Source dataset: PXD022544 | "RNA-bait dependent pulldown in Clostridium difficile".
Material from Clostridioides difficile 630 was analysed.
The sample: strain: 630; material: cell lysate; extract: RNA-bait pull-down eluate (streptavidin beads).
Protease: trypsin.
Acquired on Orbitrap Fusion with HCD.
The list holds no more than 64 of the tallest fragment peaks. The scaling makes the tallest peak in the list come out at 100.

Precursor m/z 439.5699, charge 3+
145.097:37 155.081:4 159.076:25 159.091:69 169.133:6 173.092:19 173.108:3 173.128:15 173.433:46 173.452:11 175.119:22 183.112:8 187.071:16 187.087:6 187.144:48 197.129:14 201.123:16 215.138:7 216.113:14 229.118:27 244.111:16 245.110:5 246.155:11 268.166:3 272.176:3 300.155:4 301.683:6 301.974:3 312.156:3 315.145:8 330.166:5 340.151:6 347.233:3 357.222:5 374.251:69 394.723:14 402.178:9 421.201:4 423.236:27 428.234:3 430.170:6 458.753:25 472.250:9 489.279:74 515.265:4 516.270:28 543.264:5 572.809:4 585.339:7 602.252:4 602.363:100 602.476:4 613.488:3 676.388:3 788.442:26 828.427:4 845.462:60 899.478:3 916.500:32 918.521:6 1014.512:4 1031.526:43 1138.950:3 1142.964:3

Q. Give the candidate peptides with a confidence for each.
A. {"ATIDAGWLDKAR": 0.99}

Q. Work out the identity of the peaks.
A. 145.097 (a2), 155.081 (b2-18), 159.076 (int(DA-28)), 159.091 (Imm-W), 173.092 (b2), 175.119 (y1), 187.071 (int(DA)), 187.144 (int(TI-28)), 197.129 (int(TI-18)), 201.123 (int(ID-28)), 215.138 (int(TI)), 229.118 (int(ID)), 246.155 (y2), 268.166 (b3-18), 300.155 (int(IDA)), 301.683 (y5^2), 312.156 (int(TID-18)), 315.145 (int(AGW)), 330.166 (int(TID)), 357.222 (y3-17), 374.251 (y3), 394.723 (y6^2), 423.236 (y7^2), 430.170 (int(DAGW)), 458.753 (y8^2), 472.250 (y4-17), 489.279 (y4), 516.270 (y9^2), 572.809 (y10^2), 585.339 (y5-17), 602.363 (y5), 788.442 (y6), 828.427 (b8), 845.462 (y7), 899.478 (y8-17), 916.500 (y8), 1031.526 (y9)

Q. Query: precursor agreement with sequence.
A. m/z calculated: 439.5701. Resulting error: -0.4 ppm.

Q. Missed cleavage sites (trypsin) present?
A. The enzyme failed to cut after K10, giving a count of 1.

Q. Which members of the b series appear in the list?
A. b2 and b8.

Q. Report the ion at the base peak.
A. Peak m/z 602.363 -> y5: the last 5 residues (LDKAR), charge 1+.